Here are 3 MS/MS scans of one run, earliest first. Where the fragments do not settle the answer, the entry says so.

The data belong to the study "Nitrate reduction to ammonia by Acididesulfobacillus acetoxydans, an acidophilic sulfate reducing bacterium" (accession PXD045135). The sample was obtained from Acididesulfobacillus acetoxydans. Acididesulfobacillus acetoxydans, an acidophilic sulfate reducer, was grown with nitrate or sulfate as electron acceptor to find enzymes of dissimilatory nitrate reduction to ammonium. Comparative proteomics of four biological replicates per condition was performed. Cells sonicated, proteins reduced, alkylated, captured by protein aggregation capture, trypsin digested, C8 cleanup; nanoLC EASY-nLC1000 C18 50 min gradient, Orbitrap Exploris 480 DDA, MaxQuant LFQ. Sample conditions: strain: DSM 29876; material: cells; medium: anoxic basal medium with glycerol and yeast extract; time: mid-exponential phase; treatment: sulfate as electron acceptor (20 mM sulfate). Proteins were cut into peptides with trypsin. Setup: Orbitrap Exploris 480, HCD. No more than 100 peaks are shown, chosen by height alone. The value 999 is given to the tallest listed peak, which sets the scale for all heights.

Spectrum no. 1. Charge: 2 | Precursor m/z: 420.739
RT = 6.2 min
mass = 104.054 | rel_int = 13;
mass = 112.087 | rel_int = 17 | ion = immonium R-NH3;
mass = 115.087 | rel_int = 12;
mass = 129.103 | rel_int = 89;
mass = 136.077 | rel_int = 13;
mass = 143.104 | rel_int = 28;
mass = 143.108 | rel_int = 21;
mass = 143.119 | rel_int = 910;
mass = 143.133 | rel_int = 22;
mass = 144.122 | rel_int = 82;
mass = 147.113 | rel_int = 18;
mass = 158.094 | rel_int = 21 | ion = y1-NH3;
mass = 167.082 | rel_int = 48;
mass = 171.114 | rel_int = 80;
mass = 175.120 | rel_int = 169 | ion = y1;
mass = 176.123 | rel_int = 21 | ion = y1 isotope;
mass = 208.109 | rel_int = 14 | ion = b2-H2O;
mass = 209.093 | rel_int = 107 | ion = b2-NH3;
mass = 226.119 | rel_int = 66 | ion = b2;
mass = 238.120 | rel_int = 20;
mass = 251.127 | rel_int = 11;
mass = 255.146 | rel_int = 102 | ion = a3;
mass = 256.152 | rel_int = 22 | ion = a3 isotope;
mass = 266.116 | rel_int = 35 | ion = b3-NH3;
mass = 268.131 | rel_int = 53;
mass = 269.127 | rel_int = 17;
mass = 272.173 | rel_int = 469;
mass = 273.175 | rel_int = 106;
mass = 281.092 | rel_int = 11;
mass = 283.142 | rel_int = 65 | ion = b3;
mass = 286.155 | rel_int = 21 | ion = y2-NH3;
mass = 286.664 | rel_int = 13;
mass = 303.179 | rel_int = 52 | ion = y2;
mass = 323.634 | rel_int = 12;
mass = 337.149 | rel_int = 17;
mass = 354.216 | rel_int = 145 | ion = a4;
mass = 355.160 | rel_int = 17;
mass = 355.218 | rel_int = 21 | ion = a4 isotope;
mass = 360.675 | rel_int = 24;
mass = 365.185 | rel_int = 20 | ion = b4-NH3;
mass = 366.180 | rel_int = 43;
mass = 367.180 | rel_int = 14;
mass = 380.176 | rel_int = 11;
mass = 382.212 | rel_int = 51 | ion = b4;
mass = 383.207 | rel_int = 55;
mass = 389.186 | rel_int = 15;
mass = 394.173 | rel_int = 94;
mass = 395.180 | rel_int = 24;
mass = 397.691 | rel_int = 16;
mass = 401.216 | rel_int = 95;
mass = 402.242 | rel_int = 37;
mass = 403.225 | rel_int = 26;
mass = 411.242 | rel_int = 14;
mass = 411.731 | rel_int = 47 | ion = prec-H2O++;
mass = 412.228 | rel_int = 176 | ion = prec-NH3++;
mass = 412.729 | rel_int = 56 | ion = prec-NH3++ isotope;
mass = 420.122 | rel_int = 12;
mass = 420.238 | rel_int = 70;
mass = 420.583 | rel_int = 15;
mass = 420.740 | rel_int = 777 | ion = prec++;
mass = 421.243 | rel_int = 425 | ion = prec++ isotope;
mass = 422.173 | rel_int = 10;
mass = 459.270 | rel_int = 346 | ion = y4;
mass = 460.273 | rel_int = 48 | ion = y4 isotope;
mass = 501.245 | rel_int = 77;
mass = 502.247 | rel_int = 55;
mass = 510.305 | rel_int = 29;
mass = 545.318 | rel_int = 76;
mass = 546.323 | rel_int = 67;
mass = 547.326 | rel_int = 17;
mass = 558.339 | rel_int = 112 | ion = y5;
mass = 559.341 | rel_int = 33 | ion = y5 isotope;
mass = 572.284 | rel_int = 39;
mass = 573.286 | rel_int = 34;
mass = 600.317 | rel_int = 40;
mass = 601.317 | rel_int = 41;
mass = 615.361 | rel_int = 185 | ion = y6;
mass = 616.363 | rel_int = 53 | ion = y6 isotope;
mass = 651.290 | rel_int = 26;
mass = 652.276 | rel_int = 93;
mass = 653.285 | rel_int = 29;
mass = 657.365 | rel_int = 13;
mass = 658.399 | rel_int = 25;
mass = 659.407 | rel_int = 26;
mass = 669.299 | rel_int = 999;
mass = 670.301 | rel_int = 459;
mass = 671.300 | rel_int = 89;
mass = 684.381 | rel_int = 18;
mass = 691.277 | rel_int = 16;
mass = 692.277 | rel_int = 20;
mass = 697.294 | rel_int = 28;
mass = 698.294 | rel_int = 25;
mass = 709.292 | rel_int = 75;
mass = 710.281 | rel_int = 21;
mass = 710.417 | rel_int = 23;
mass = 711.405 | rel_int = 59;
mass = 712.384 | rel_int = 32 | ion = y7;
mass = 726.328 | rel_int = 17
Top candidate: KN(-nh3)GVGVQR
Est. probability: 0.75
Other candidates: none

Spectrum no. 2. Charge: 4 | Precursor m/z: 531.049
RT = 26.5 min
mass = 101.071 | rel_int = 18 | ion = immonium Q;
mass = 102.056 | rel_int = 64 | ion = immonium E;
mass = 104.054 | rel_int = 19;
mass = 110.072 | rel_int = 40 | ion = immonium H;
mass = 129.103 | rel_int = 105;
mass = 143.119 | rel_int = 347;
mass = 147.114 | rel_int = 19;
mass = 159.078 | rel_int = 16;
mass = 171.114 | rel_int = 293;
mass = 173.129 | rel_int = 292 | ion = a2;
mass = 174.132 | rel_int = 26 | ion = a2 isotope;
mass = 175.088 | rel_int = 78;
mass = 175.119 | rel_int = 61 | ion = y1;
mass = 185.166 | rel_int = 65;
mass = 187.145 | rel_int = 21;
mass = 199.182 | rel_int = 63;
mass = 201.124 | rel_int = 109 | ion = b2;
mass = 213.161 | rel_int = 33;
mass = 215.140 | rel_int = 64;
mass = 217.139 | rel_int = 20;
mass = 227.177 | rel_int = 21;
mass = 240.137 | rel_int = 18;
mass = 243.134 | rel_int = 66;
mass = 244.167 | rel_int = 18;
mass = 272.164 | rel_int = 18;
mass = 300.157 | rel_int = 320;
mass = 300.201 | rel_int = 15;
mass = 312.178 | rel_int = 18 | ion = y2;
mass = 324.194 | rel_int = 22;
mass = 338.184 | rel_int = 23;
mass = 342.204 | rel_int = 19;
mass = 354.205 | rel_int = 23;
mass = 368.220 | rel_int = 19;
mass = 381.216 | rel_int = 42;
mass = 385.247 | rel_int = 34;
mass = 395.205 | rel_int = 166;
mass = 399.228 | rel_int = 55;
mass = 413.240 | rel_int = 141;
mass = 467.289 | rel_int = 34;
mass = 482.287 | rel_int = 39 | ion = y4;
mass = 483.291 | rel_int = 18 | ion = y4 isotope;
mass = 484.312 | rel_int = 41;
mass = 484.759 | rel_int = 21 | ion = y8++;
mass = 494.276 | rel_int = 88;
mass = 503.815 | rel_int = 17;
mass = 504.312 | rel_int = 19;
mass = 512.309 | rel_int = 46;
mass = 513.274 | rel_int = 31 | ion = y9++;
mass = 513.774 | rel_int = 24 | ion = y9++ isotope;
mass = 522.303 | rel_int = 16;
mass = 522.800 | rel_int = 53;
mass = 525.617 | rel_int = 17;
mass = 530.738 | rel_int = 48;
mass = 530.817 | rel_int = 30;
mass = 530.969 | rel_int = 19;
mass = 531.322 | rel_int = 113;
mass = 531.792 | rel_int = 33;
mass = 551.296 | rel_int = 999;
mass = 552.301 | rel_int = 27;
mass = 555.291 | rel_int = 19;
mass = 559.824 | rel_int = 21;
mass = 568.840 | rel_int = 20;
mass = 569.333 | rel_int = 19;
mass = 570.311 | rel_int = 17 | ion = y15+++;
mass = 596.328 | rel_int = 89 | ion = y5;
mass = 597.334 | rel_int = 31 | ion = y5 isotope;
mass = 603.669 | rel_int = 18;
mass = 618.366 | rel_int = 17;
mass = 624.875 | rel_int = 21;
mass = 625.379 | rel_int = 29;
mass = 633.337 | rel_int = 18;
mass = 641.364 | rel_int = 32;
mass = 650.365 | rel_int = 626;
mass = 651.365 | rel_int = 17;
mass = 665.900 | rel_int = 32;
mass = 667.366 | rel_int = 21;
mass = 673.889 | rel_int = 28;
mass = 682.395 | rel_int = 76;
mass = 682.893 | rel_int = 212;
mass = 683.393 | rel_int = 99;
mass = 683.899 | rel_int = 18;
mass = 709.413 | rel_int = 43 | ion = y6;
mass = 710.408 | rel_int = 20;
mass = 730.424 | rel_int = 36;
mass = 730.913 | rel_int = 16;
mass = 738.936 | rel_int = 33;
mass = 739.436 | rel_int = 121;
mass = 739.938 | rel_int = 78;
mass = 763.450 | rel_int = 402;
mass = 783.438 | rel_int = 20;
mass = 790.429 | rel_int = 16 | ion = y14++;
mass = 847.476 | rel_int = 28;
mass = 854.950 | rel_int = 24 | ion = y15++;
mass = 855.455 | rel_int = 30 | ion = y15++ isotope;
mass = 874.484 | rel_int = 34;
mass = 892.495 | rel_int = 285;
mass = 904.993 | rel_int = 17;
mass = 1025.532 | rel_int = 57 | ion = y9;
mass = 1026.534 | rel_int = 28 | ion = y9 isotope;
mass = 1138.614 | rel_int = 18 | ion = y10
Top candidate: TVLVEKNQALGGW(ox)LNGLHR
Est. probability: 0.40
Other candidates: none

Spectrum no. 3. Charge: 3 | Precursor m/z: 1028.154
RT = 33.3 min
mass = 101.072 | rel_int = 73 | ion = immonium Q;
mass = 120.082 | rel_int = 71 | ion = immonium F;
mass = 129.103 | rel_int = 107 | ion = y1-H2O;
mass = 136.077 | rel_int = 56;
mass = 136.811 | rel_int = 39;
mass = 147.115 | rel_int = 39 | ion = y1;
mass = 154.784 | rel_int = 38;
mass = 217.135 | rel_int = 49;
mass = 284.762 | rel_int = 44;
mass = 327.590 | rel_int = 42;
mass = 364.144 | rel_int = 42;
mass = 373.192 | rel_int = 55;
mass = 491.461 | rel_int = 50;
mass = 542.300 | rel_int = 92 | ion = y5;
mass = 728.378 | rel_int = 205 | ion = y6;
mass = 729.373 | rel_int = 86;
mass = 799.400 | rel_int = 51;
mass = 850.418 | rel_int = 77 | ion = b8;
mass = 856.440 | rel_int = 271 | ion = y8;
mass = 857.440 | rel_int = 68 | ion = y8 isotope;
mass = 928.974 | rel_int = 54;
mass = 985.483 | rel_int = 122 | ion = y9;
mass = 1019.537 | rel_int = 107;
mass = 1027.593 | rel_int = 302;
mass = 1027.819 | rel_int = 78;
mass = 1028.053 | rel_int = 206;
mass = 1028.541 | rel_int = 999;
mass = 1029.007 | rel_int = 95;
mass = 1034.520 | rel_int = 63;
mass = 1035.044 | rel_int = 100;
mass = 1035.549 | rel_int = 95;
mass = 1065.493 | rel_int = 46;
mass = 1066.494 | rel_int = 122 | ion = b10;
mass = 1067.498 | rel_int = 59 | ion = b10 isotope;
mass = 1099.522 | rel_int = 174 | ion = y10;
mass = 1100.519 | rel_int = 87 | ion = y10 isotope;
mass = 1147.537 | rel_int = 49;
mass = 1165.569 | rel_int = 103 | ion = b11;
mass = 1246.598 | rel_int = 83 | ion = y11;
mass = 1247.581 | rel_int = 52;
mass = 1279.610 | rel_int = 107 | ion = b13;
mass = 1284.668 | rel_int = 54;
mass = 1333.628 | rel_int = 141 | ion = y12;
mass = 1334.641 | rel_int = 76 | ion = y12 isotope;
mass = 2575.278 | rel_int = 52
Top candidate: ATFKDGMVTDVGGINDQSFNEGAWN(-nh3)GLQK
Est. probability: 0.25
Other candidates: ATFKDGMVTDVGGINDQSFNEGAWNGLQ(-nh3)K [0.15]